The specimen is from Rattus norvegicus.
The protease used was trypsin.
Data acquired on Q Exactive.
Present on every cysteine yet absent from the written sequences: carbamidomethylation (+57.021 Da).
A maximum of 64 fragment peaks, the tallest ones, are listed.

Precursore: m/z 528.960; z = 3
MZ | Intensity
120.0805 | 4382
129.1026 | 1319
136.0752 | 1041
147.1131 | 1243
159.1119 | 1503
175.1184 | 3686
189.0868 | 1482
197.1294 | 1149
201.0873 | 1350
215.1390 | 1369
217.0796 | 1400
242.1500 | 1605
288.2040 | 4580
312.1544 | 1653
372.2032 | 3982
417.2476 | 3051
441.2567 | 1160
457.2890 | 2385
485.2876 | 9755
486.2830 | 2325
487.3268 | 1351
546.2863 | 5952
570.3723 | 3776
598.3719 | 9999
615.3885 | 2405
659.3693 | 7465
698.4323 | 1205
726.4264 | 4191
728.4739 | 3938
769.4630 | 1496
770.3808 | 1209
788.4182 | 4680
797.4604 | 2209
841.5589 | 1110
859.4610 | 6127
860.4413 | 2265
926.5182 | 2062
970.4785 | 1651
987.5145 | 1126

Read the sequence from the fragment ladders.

The 3+ precursor ion, m/z 528.960, has neutral mass 1583.858 Da.

Starting from water plus a proton (19.018), the y series reads from the C-terminus:
y1 175.1184: +156.1006 = R
y2 288.2040: +113.0856 = L/I
y3 417.2476: +129.0436 = E
y4 546.2863: +129.0387 = E
y5 659.3693: +113.0830 = L/I
y6 788.4182: +129.0489 = E
y7 859.4610: +71.0428 = A
y8 987.5145: +128.0535 = Q
What is left from the last y ion to MH+: 597.35 = an unread stretch

b ladder (N-terminus first), start = proton (1.007):
b? 372.2032: +371.1959 = an unread stretch
b? 485.2876: +113.0844 = L/I
b? 598.3719: +113.0843 = L/I
b? 726.4264: +128.0545 = Q
b? 797.4604: +71.0340 = A
b? 926.5182: +129.0578 = E

Partial sequence: {371.1959}LLQAELEELR. I and L are not distinguished.

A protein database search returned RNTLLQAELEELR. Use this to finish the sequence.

371.1959: RNT, 371.192 by calculation
Whole peptide: calculated 1583.863 Da, measured 1583.858.

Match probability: 99%
Peak identities: b5 (598.3719), b4 (485.2876), y5 (659.3693), y7 (859.4610), y4 (546.2863), y6 (788.4182), y2 (288.2040), b6 (726.4264), b3 (372.2032), a5 (570.3723), y1 (175.1184), y3 (417.2476), a4 (457.2890), b7 (797.4604), b8 (926.5182), y8-NH3 (970.4785), int LQ (242.1500), int TL (215.1390), int AE (201.0873), a6 (698.4323), int TL-H2O (197.1294), y8 (987.5145)